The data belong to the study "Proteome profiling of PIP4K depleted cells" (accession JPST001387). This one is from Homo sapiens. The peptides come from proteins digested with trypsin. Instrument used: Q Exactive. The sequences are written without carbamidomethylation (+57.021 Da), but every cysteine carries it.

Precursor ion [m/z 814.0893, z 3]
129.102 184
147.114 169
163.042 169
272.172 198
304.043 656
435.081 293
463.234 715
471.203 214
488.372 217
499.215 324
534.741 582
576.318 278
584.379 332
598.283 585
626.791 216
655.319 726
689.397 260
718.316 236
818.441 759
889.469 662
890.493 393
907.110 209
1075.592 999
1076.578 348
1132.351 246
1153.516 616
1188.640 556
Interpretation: LAPANGMPTGENVISVAELINAMK (good)
Modifications: none; Calculated monoisotopic mass: 2439.2502 Da; Error: -1.7 ppm; Share of listed intensity explained: 58%; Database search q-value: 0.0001; Protein match: Mitochondrial proton/calcium exchanger protein (LETM1, O95202); Position in protein: 635-658; Species: Homo sapiens
Peaks accounted for: 129.10 -> y1-18 | 147.11 -> y1 | 463.23 -> y4 | 471.20 -> int(PANGM) | 499.22 -> int(PTGEN) | 576.32 -> y5 | 598.28 -> int(PTGENV) | 655.32 -> b7 | 689.40 -> y6 | 818.44 -> y7 | 889.47 -> y8 | 1075.59 -> y10 | 1153.52 -> b12